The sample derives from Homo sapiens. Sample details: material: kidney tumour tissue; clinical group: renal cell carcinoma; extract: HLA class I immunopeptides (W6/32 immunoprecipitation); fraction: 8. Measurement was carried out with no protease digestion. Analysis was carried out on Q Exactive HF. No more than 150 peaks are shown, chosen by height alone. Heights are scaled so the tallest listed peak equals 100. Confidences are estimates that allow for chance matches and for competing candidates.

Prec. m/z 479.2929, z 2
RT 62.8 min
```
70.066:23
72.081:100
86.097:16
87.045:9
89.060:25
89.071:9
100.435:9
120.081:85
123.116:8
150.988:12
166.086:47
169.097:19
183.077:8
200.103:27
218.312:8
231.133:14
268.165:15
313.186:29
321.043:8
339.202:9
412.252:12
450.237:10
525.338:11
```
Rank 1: AQIVLPAVF
Conf.: firm
Molecular formula: C47H76N10O11
Calculated mass: 956.5695 Da
Precursor mass error: +1.8 ppm
Share of listed intensity explained: 77%
Backbone bonds with an ion: 5 of 8
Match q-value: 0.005
Observed mass: 956.571 Da
Order not fixed by the main ion series: A1-Q2, P6-V8
Peaks accounted for: 70.07 [Imm-P], 72.08 [Imm-V], 86.10 [Imm-L/I], 120.08 [Imm-F], 166.09 [y1+], 169.10 [PA internal], 183.08 [b2-NH3+], 200.10 [b2+], 268.17 [PAV internal], 313.19 [b3+], 412.25 [b4+], 525.34 [b5+]